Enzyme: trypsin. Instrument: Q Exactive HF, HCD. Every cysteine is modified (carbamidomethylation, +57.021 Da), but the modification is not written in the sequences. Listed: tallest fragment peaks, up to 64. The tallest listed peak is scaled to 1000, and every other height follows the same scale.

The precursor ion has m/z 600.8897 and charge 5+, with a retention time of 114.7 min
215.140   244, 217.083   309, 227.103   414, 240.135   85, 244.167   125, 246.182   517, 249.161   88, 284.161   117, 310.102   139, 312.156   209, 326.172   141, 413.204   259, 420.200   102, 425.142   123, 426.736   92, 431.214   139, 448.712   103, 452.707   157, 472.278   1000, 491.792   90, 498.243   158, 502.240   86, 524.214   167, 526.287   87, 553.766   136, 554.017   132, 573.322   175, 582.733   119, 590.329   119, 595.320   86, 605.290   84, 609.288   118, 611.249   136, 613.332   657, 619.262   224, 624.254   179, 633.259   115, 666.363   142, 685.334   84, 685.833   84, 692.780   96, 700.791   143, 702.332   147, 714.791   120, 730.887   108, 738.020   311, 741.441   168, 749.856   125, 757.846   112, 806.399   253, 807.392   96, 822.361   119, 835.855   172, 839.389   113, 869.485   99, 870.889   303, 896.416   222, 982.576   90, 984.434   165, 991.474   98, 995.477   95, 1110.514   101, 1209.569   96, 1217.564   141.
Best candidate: SSQSIVHTNGNTYLEWYLQKPGQSPK plus a calcium ion in place of two protons (+37.947 Da), site not determined (tentative)
Ion assignments: y_2 = 244.167 | y_6 = 613.332 | y_8 = 869.485 | y_9 = 982.576 | y_9^2 = 491.792 | y_10^2 = 573.322 | y_11^2 = 666.363 | y_12^2 = 749.856 | y_13^2 = 806.399 | y_16^2 = 995.477 | y_6-H2O = 595.320 | y_8-NH3^2 = 426.736